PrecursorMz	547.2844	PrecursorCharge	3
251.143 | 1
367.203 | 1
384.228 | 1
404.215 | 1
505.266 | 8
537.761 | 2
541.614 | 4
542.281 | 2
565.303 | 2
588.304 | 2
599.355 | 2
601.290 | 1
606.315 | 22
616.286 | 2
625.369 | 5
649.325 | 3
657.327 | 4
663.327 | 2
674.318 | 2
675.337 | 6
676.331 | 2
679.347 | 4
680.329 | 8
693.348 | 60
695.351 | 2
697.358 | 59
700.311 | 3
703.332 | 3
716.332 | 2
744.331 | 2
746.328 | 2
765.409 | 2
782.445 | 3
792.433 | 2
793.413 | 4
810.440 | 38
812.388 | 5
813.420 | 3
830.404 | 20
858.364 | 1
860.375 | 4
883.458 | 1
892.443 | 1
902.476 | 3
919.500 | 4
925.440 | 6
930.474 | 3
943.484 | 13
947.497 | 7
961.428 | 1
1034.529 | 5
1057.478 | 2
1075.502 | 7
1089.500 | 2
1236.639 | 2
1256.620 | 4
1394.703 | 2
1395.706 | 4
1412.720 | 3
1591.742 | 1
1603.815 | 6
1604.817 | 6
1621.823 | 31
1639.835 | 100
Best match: QVRPTDLHSTTQTR (prob. 99%)
Error: -7.6 ppm | Explained intensity: 78% | Cleavages seen: 8 of 13 | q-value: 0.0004 | Protein's organism: Homo sapiens | Precursor neutral mass: 1638.831 Da
Peak annotations:
1639.835: parent
693.348: y6
697.358: b6
810.440: b7
606.315: y5
830.404: y7
943.484: y8
680.329: b6-NH3
505.266: y4
947.497: b8
675.337: y6-H2O
812.388: y7-H2O
1034.529: b9
793.413: b7-NH3
1256.620: y11
679.347: b6-H2O
919.500: a8
1395.706: y12-NH3
541.614: parent-NH3+++
930.474: b8-NH3
782.445: a7
1412.720: y12
1394.703: y12-H2O
588.304: y5-H2O
1236.639: b11
565.303: b5-NH3
676.331: y6-NH3
792.433: b7-H2O
674.318: b12-NH3++
384.228: b3
367.203: b3-NH3
404.215: y3

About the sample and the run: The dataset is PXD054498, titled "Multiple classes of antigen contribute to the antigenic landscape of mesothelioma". This sample is of Homo sapiens origin. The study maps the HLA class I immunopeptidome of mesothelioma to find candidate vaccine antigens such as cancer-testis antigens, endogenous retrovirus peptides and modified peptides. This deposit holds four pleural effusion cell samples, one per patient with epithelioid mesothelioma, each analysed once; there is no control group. Sample conditions: material: pleural effusion cells; clinical group: epithelioid malignant pleural mesothelioma; extract: HLA class I peptides (W6/32 immunoprecipitation). Enzyme field: none; sample not digested. Source instrument: Bruker Daltonics timsTOF series.